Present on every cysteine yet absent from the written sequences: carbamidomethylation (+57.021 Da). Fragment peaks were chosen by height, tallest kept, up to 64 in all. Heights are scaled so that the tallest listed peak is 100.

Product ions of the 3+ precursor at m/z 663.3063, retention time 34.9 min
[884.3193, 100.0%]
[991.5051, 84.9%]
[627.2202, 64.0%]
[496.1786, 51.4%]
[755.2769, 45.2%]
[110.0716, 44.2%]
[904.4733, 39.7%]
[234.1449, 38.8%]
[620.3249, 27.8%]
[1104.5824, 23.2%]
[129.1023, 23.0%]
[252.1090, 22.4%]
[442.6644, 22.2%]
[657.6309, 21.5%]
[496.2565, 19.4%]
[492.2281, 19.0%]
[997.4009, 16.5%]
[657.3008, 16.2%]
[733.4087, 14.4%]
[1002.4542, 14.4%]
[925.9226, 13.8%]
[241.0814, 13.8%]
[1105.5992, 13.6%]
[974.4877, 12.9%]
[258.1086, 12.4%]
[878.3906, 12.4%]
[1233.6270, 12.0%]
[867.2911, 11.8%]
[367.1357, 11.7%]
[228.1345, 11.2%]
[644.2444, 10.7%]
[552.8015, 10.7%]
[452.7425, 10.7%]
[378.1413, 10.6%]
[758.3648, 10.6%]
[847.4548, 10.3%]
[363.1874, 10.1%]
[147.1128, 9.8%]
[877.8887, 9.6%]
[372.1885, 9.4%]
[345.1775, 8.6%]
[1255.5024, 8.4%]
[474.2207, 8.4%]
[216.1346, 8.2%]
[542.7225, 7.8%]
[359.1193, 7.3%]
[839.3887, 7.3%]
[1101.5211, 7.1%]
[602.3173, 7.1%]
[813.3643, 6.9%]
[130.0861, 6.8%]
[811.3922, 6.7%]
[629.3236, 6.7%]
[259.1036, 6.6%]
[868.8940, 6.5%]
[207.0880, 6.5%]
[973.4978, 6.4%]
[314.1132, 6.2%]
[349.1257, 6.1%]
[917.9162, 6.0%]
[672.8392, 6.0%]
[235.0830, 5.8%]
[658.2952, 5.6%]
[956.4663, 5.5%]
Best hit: HNDEMQELSGNIKEESK
Conf.: 99%
Other possibilities: none close
Modifications: none | Chemical formula: C80H130N24O33S | Intensity explained: 90% | Bond coverage: 16 of 16 | Protein match: Coiled-coil domain-containing protein 102B (CCDC102B, Q68D86) | Protein positions: 320-336 | Measured neutral mass: 1986.897 Da | Residues the ladder does not order: none
Fragment matches: 147.1128 = y1, 234.1449 = y2, 363.1874 = y3, 492.2281 = y4, 620.3249 = y5, 733.4087 = y6, 847.4548 = y7, 904.4733 = y8, 452.7425 = y8++, 991.5051 = y9, 496.2565 = y9++, 1104.5824 = y10, 552.8015 = y10++, 1233.6270 = y11, 811.3922 = y14++, 925.9226 = y16++, 252.1090 = b2, 367.1357 = b3, 496.1786 = b4, 627.2202 = b5, 314.1132 = b5++, 755.2769 = b6, 378.1413 = b6++, 884.3193 = b7, 442.6644 = b7++, 997.4009 = b8, 542.7225 = b9++, 1255.5024 = b11, 813.3643 = b14++, 877.8887 = b15++, 129.1023 = y1-H2O, 130.0861 = y1-NH3, 216.1346 = y2-H2O, 345.1775 = y3-H2O, 474.2207 = y4-H2O, 602.3173 = y5-H2O, 973.4978 = y9-H2O, 974.4877 = y9-NH3, 672.8392 = y12-NH3++, 235.0830 = b2-NH3, 349.1257 = b3-H2O, 867.2911 = b7-NH3, 657.3008 = parent-H2O+++, 657.6309 = parent-NH3+++, 228.1345 = internal NI, 258.1086 = internal QE, 259.1036 = internal SGN, 359.1193 = internal NDE, 372.1885 = internal LSGN, 110.0716 = H immonium, 878.3906 = b15++ 13C

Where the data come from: This sample is of Homo sapiens origin. Frag. method: HCD.